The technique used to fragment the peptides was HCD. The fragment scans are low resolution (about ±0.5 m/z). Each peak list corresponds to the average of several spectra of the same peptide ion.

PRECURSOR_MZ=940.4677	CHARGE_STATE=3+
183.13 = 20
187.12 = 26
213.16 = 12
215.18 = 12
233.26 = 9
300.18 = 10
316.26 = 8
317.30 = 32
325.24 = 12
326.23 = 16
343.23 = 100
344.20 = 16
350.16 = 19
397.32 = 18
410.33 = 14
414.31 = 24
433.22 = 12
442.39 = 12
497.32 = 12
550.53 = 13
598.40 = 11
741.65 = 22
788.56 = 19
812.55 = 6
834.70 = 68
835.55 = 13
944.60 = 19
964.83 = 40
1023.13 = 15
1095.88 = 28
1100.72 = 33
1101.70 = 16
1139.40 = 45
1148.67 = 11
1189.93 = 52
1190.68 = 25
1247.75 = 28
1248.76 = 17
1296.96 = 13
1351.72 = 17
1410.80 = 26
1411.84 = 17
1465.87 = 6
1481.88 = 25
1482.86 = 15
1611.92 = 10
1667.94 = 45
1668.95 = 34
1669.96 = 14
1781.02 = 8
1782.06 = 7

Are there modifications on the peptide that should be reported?
No, none to report.

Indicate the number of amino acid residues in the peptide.
Length: 26 residues.

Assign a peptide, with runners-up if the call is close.
- LNDVTSFDFIGEAYFGVRPSATDLGK 99%

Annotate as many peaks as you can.
187.12 [y2-NH3], 300.18 [y3-NH3], 317.30 [y3], 325.24 [b3-H2O], 326.23 [b3-NH3], 343.23 [b3], 414.31 [y4-H2O or a4], 442.39 [b4], 741.65 [y14²⁺], 788.56 [y8], 834.70 [y16²⁺], 944.60 [y9], 964.83 [y18²⁺], 1095.88 [y20²⁺], 1100.72 [y11], 1101.70 [y11 isotope], 1139.40 [y21²⁺], 1189.93 [y22²⁺], 1247.75 [y12], 1248.76 [y12 isotope], 1296.96 [y24²⁺], 1410.80 [y13], 1411.84 [y13 isotope], 1481.88 [y14], 1482.86 [y14 isotope], 1667.94 [y16], 1668.95 [y16 isotope], 1781.02 [y17], 1782.06 [y17 isotope]

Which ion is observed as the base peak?
For m/z 343.23, the assignment is b3: the first 3 residues (LND), charge 1+.

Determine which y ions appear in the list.
y3, y8, y9, y11, y12, y13, y14, y16, y17, y18, y20, y21, y22 and y24.